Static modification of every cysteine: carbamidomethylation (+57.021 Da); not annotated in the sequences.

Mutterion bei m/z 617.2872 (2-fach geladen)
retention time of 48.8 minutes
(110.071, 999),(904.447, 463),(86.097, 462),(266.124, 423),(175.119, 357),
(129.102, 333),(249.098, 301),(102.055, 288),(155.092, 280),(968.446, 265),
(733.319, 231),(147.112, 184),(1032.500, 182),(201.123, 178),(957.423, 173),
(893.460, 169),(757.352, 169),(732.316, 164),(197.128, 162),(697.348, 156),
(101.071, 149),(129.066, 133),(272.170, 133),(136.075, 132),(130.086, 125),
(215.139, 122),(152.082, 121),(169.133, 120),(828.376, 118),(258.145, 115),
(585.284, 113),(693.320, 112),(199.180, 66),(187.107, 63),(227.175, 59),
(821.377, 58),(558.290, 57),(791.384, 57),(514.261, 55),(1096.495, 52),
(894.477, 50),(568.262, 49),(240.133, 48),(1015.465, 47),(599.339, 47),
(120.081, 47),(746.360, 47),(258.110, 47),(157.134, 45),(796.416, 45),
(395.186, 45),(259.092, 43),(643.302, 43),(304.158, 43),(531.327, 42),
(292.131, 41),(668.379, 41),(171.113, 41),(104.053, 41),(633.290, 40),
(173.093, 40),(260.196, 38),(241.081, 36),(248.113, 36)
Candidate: HQFQELM[+15.9949]ER
Estimated confidence: 0.99
Modified residues: oxidation on M7 | Elemental formula: C52H80N16O17S | Calculated mass: 1232.5608 Da | Bond coverage: 6 of 8
Peaks accounted for:
(110.071, 999) <immonium H>,(904.447, 463) <y7-CH4SO>,(86.097, 462) <immonium L/I>,(266.124, 423) <b2>,(175.119, 357) <y1>,
(129.102, 333) <none>,(249.098, 301) <b2-NH3>,(102.055, 288) <immonium E>,(155.092, 280) <none>,(968.446, 265) <y7>,
(733.319, 231) <none>,(147.112, 184) <none>,(1032.500, 182) <y8-CH4SO>,(201.123, 178) <none>,(957.423, 173) <none>,
(893.460, 169) <none>,(757.352, 169) <none>,(732.316, 164) <none>,(197.128, 162) <none>,(697.348, 156) <none>,
(101.071, 149) <immonium Q>,(129.066, 133) <none>,(272.170, 133) <none>,(136.075, 132) <none>,(130.086, 125) <none>,
(215.139, 122) <none>,(152.082, 121) <none>,(169.133, 120) <none>,(828.376, 118) <none>,(258.145, 115) <none>,
(585.284, 113) <parent-CH4SO(2+)>,(693.320, 112) <y5>,(199.180, 66) <none>,(187.107, 63) <none>,(227.175, 59) <none>,
(821.377, 58) <y6>,(558.290, 57) <none>,(791.384, 57) <none>,(514.261, 55) <none>,(1096.495, 52) <y8>,
(894.477, 50) <none>,(568.262, 49) <none>,(240.133, 48) <none>,(1015.465, 47) <none>,(599.339, 47) <none>,
(120.081, 47) <immonium F>,(746.360, 47) <none>,(258.110, 47) <none>,(157.134, 45) <none>,(796.416, 45) <none>,
(395.186, 45) <b3-H2O>,(259.092, 43) <none>,(643.302, 43) <none>,(304.158, 43) <y2>,(531.327, 42) <none>,
(292.131, 41) <none>,(668.379, 41) <none>,(171.113, 41) <none>,(104.053, 41) <immonium M>,(633.290, 40) <none>,
(173.093, 40) <none>,(260.196, 38) <none>,(241.081, 36) <none>,(248.113, 36) <b2-H2O>
Apparently also in the isolation window: LREDENAEPVGTTYQK (3+), giving 147.11 = y1, 514.26 = b4, 643.30 = b5, 697.35 = y6, 796.42 = y7, 828.38 = b7, 957.42 = b8

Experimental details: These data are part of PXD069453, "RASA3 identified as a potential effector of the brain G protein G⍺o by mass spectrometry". Sample: Mus musculus. Sample details: material: whole brain lysate immunoprecipitate; treatment: anti-Gαo IP, GDP; dose: 100 µM nucleotide; extract: gel plug in-gel tryptic digest. The protease used was trypsin. The instrument used was Q Exactive Plus.